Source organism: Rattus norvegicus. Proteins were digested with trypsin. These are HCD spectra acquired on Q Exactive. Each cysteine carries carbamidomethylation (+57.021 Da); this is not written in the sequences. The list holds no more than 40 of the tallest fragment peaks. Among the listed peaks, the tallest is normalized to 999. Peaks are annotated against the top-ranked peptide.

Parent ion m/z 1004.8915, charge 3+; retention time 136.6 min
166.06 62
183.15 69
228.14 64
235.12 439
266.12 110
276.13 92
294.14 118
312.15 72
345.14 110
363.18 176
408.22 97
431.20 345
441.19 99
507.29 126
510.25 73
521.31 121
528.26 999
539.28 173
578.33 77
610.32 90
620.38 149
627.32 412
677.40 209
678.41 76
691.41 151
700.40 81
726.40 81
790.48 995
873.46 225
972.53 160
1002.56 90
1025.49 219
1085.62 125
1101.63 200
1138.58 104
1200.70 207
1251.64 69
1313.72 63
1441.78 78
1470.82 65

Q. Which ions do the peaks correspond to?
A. {"294.14": "y2 +QF", "431.20": "y3 +H", "528.26": "y4 +P", "627.32": "y5 +V", "726.40": "y6 +V", "873.46": "y7 +F", "972.53": "y8 +V", "1085.62": "y9 +L", "1313.72": "y11 +DI", "1441.78": "y13 +GA", "521.31": "b5", "620.38": "b6 +V", "691.41": "b7 +A", "790.48": "b8 +V", "1002.56": "b10 +PD", "1101.63": "b11 +V", "1200.70": "b12 +V", "1470.82": "b15 +QAA", "276.13": "y2-H2O", "510.25": "y4-H2O", "183.15": "a2", "228.14": "internal VQ", "235.12": "internal PH", "266.12": "internal HQ", "312.15": "internal VPD", "345.14": "internal TGAD", "363.18": "internal PHQ", "408.22": "internal PPNV", "507.29": "internal PPNVV", "539.28": "internal PDVVQ", "578.33": "internal PPNVVA", "610.32": "internal PDVVQA"}

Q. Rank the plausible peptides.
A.
1. LPPNVVAVPDVVQAATGADILVFVVPHQF: 99%

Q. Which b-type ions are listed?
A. b5, b6, b7, b8, b10, b11, b12 and b15.

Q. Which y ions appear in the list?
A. y2, y3, y4, y5, y6, y7, y8, y9, y11 and y13.

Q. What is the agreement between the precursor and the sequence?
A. +1.4 ppm, based on a calculated m/z of 1004.8901.